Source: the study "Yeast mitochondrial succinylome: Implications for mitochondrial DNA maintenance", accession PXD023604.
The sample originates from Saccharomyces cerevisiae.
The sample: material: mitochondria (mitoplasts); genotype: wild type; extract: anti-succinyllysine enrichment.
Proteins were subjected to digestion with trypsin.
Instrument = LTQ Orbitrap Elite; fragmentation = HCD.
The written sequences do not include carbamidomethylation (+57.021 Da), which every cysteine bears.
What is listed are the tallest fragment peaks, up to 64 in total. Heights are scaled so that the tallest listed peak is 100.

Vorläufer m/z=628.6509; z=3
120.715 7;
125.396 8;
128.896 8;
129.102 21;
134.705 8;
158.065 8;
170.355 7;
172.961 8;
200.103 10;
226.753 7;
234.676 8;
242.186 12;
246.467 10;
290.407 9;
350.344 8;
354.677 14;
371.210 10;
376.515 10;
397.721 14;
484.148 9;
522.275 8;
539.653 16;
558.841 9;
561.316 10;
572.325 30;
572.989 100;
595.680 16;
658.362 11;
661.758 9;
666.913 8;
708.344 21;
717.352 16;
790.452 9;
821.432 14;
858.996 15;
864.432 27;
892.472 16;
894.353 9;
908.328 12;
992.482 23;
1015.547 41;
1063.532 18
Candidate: LSHNQQLAQFNNK(+100.02)NK (80%); else LSHNQQLAQFNNKNK(+100.02) (10%)
What each peak is (first sequence):
120.715 7 = unknown;
125.396 8 = unknown;
128.896 8 = unknown;
129.102 21 = y1-H2O;
134.705 8 = unknown;
158.065 8 = unknown;
170.355 7 = unknown;
172.961 8 = unknown;
200.103 10 = unknown;
226.753 7 = unknown;
234.676 8 = unknown;
242.186 12 = unknown;
246.467 10 = unknown;
290.407 9 = unknown;
350.344 8 = unknown;
354.677 14 = b6++;
371.210 10 = unknown;
376.515 10 = unknown;
397.721 14 = unknown;
484.148 9 = unknown;
522.275 8 = unknown;
539.653 16 = unknown;
558.841 9 = unknown;
561.316 10 = unknown;
572.325 30 = unknown;
572.989 100 = unknown;
595.680 16 = unknown;
658.362 11 = unknown;
661.758 9 = unknown;
666.913 8 = unknown;
708.344 21 = b6;
717.352 16 = y5;
790.452 9 = unknown;
821.432 14 = b7;
858.996 15 = unknown;
864.432 27 = y6;
892.472 16 = b8;
894.353 9 = unknown;
908.328 12 = unknown;
992.482 23 = y7;
1015.547 41 = unknown;
1063.532 18 = y8